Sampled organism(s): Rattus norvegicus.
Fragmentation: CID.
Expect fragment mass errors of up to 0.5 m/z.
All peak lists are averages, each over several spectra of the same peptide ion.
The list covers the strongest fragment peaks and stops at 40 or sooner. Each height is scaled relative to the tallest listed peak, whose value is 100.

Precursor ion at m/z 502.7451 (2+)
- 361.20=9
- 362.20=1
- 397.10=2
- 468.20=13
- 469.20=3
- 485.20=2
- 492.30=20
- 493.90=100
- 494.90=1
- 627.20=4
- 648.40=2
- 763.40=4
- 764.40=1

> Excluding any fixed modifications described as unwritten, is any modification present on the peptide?
No, there is none to report.

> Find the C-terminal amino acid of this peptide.
Arginine [R].

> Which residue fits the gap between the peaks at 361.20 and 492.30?
The step is 131.10; methionine (M) has residue mass 131.04 and matches it.

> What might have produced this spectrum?
QLDGVMGER - 99%

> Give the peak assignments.
361.20 y3, 362.20 y3 iso1, 397.10 b4-NH3, 492.30 y4, 493.90 precursor-H2O^2, 627.20 b6-NH3, 648.40 y6, 763.40 y7, 764.40 y7 iso1

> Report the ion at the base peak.
Ion precursor-H2O^2 is the peak at m/z 493.90: the whole peptide after loss of water.

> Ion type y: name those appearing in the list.
y3, y4, y6 and y7.